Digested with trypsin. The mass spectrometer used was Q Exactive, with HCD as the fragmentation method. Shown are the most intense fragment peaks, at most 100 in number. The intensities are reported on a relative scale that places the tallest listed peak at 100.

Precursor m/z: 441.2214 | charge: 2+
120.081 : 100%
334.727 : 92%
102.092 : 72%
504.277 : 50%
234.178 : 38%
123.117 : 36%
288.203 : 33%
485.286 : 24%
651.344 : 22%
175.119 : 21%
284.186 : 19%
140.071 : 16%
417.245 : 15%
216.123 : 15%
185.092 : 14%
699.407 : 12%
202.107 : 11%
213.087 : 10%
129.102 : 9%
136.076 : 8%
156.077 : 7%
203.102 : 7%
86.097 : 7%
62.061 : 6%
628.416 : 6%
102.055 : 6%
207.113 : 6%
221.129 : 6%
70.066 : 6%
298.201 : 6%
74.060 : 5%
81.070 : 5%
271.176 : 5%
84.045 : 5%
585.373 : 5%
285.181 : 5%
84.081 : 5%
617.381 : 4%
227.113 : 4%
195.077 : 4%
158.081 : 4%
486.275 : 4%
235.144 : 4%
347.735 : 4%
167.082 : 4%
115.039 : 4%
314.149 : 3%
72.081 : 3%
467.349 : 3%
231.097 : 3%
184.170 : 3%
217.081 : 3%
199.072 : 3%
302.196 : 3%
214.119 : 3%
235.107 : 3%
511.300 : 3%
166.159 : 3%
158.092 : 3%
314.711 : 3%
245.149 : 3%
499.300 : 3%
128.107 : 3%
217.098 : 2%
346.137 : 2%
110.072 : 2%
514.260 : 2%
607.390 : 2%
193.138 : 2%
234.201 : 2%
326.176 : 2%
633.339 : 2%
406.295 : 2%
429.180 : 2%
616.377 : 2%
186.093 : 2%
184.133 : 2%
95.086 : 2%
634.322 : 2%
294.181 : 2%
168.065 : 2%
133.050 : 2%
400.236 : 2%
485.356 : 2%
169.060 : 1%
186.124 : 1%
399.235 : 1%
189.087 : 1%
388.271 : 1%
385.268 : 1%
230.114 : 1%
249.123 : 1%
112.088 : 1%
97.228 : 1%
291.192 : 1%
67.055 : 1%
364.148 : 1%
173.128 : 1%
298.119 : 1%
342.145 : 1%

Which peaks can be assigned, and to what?
y1 +R (175.12), y2 +L (288.20), y3 +E (417.25), y4 +S (504.28), y5 +F (651.34), y5++ (326.18), b2 +ET (231.10), y1-NH3 (158.09), y2-NH3 (271.18), y3-H2O (399.24), y5-H2O (633.34), y5-NH3 (634.32), b2-H2O (213.09), a1 (102.06), a2 (203.10), internal FSE-H2O (346.14), internal FSE (364.15), immonium T (74.06), immonium E-H2O (84.05), immonium L/I (86.10), immonium R-NH3 (112.09), immonium F (120.08)

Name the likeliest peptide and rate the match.
1) ETFSELR: very high, 98%

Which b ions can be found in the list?
b2.

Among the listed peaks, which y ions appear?
y1, y2, y3, y4 and y5.

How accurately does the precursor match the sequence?
That is an error of -0.9 ppm, since the calculated m/z is 441.2218.